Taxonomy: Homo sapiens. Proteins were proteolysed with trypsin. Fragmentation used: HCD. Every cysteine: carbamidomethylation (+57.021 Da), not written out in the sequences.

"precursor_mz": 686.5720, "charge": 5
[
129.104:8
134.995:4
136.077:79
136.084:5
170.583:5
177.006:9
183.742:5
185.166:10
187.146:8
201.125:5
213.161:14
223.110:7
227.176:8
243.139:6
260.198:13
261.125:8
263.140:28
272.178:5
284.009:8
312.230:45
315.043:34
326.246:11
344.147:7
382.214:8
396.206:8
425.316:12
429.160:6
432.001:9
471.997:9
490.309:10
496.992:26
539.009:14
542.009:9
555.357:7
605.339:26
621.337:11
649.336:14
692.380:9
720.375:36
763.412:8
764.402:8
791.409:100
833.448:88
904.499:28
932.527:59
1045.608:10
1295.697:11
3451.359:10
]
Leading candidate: DRTYLAALETLDNGKPYVISYLVDLDMVLK [fairly high]
Chemical formula: C156H250N36O48S
Calculated mass: 3427.7949 Da
Protein: Aldehyde dehydrogenase, mitochondrial (ALDH2, P05091)
Position in protein: 115-144
Precursor neutral mass: 3427.824 Da
Order not fixed by the main ion series: D1-L5, E9-I19, S20-Y21, D24-L25, M27-V28, L29-K30
Annotated peaks:
[
129.104:8 [y1-H2O]
134.995:4 [n/a]
136.077:79 [Imm-Y]
136.084:5 [n/a]
170.583:5 [n/a]
177.006:9 [n/a]
183.742:5 [n/a]
185.166:10 [int VI-CO]
187.146:8 [n/a]
201.125:5 [int IS]
213.161:14 [int VI]
223.110:7 [n/a]
227.176:8 [n/a]
243.139:6 [n/a]
260.198:13 [y2]
261.125:8 [int PY]
263.140:28 [int YV]
272.178:5 [n/a]
284.009:8 [n/a]
312.230:45 [n/a]
315.043:34 [n/a]
326.246:11 [n/a]
344.147:7 [int DLD]
382.214:8 [n/a]
396.206:8 [b7++]
425.316:12 [n/a]
429.160:6 [n/a]
432.001:9 [n/a]
471.997:9 [n/a]
490.309:10 [y4]
496.992:26 [n/a]
539.009:14 [n/a]
542.009:9 [n/a]
555.357:7 [n/a]
605.339:26 [y5]
621.337:11 [a5]
649.336:14 [b5]
692.380:9 [a6]
720.375:36 [b6]
763.412:8 [a7]
764.402:8 [n/a]
791.409:100 [b7]
833.448:88 [y7]
904.499:28 [b8]
932.527:59 [y8]
1045.608:10 [y9]
1295.697:11 [y11]
3451.359:10 [n/a]
]